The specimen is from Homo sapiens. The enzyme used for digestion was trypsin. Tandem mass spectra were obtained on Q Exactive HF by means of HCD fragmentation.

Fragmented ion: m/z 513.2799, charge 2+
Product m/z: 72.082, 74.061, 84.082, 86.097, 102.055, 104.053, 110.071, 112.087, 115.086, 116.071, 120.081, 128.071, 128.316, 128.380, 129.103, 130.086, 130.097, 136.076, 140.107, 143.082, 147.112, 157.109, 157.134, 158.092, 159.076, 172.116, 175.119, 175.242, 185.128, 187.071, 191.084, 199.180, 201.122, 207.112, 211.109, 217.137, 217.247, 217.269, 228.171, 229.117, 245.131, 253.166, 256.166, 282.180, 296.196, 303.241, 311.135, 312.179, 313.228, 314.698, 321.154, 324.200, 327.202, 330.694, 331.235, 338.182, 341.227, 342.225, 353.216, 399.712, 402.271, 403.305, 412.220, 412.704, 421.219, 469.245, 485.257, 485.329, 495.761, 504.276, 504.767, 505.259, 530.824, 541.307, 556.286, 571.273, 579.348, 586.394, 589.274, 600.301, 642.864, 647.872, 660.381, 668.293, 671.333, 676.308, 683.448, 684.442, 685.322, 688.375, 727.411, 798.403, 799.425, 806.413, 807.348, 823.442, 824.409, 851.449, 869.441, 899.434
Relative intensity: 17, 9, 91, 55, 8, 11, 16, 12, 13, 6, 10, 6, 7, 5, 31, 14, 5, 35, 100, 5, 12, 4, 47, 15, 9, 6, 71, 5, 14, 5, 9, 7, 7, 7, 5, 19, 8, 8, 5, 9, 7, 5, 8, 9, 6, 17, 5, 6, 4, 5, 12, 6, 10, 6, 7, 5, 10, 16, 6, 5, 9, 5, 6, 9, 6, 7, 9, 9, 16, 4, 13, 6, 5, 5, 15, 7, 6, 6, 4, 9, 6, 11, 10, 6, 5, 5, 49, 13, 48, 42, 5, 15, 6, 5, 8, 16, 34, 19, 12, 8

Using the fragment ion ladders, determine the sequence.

Precursor m/z = 513.2799, charge = 2+, neutral mass = 1024.545 Da.

Beginning at water plus a proton (19.018), read the y ions from the C-terminus:
y1 175.119: +156.101 = R
y2 338.182: +163.063 = Y
y3 485.257: +147.075 = F
y4 556.286: +71.029 = A
y5 685.322: +129.036 = E
From the last y ion to the intact peptide (MH+): 340.23 = residues left unassigned

Stepping through the b ions from the N-terminus, beginning from a proton (1.007):
b2 185.128: +184.121 = tentatively A + L/I, order unknown
b3 341.227: +156.099 = R
b5 541.307: +200.080 = tentatively A + E, or C + P, order unknown
b6 688.375: +147.068 = F
b7 851.449: +163.074 = Y
Interval from the last b ion to the full peptide (MH+ less H2O): 156.09 = R

These singly charged ions give only part of the sequence: {184.121}REAFYR.

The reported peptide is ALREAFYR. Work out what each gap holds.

The gap of 184.121 is AL, calculated 184.121.
Calculated mass 1024.545 Da; observed 1024.545 Da.

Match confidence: 0.99
Fragment matches: y1 (175.119) | immonium L/I (86.097) | y5 (685.322) | a2 (157.134) | b6 (688.375) | immonium Y (136.076) | y6-NH3 (824.409) | b7 (851.449) | a7 (823.442) | y4 (556.286) | y1-NH3 (158.092) | b2 (185.128) | precursor-NH3^2 (504.767) | y2-NH3 (321.154) | immonium R-NH3 (112.087) | b3 (341.227) | a6 (660.381) | immonium F (120.081) | y6-NH3^2 (412.704) | y3 (485.257) | immonium E (102.055) | y7-NH3^2 (469.245) | b3-NH3 (324.200) | y6^2 (421.219) | y2 (338.182) | b5 (541.307) | y1-H2O (157.109) | precursor-H2O^2 (504.276)